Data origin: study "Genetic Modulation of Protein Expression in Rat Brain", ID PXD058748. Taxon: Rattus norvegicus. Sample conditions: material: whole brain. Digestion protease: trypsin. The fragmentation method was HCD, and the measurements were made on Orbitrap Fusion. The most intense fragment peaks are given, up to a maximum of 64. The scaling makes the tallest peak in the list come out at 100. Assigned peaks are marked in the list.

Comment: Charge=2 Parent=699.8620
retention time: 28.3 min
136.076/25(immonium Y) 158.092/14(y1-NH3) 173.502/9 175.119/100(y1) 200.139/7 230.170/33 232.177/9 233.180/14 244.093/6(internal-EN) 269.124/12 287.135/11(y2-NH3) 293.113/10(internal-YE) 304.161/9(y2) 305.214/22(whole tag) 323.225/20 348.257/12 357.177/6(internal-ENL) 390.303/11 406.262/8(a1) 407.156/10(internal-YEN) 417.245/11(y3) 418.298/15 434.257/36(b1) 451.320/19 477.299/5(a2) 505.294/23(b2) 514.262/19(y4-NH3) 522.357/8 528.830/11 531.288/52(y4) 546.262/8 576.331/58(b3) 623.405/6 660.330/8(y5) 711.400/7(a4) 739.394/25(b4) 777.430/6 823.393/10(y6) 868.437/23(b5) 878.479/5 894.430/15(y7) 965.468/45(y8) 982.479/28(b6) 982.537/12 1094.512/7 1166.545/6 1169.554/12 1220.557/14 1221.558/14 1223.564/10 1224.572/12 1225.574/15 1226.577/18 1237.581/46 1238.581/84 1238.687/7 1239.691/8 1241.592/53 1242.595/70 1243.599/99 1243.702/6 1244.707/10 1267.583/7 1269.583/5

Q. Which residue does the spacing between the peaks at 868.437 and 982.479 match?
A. Observed 114.042, residue mass 114.043, matched to asparagine (N).

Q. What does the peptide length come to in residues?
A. 9 residues long.

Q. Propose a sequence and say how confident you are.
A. {"[TMTpro]-EAAYENLER": 0.99}